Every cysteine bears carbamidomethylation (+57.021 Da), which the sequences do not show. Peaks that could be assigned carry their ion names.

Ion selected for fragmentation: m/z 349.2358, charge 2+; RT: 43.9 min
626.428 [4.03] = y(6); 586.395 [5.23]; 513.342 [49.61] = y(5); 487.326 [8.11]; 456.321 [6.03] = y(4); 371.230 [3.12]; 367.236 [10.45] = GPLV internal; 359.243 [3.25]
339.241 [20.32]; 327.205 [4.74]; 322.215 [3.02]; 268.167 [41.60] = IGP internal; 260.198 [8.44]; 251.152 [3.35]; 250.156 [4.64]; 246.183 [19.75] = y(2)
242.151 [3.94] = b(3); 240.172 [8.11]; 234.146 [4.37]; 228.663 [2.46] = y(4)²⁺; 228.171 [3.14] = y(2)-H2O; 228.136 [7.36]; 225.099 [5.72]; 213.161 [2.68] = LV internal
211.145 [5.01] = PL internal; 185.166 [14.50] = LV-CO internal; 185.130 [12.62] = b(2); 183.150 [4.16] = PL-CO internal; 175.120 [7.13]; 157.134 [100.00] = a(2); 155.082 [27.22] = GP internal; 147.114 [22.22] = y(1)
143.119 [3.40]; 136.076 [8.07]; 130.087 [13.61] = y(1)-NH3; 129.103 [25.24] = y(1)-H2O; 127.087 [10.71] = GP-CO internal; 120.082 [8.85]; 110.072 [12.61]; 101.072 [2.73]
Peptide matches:
1. AIGPLVK (95%)
Elemental formula: C33H60N8O8
Calculated mass: 696.4534 Da
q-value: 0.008
Protein: NADH-ubiquinone oxidoreductase 78 kDa subunit, mitochondrial (CAALFM_CR10140WA, A0A1D8PU51)
Organism: Candida albicans
Measured neutral mass: 696.457 Da
Order not fixed by the main ion series: P4-L5

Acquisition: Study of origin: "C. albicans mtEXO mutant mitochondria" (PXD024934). The sample derives from Candida albicans. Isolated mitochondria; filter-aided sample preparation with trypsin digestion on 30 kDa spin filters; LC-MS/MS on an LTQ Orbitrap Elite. Sample conditions: material: isolated mitochondria; extract: FASP trypsin digest. Proteins were subjected to digestion with trypsin. Fragmentation was carried out by HCD, with LTQ Orbitrap Elite as the instrument.